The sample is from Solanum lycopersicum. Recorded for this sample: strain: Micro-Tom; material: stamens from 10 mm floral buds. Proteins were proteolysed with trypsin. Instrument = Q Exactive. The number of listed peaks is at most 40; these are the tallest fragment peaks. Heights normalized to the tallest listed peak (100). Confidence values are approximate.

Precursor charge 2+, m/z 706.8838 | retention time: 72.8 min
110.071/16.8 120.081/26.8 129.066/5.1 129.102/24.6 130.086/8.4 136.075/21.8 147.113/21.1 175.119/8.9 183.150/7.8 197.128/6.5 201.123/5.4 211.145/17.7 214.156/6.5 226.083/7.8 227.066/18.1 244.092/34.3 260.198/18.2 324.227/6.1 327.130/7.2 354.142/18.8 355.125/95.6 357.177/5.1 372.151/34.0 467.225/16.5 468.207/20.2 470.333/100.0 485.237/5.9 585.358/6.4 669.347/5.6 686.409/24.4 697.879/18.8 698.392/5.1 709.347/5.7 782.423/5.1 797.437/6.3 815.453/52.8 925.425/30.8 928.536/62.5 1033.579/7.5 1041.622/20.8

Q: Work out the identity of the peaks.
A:
147.113	y1
260.198	y2
470.333	y4
585.358	y5
686.409	y6
815.453	y7
928.536	y8
1041.622	y9
244.092	b2
372.151	b3
485.237	b4
129.102	y1-H2O
130.086	y1-NH3
797.437	y7-H2O
226.083	b2-H2O
227.066	b2-NH3
354.142	b3-H2O
355.125	b3-NH3
467.225	b4-H2O
468.207	b4-NH3
709.347	b6-H2O
925.425	b8-H2O
697.879	p-H2O 2+
183.150	internal PL-CO
211.145	internal PL
324.227	internal PLL
357.177	internal DQL

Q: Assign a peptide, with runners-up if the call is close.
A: QDQLLETDPLLK
Confidence in the match: 99%

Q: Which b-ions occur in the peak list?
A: b2, b3 and b4.

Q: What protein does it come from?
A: Thylakoid soluble phosphoprotein (LOC101259757, A0A3Q7H4H6), residues 53 to 64.

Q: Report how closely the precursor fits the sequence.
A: -2.0 ppm, based on a calculated m/z of 706.8852.

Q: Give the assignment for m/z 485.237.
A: At m/z 485.237: b4, corresponding to the first 4 residues (QDQL), charge 1+.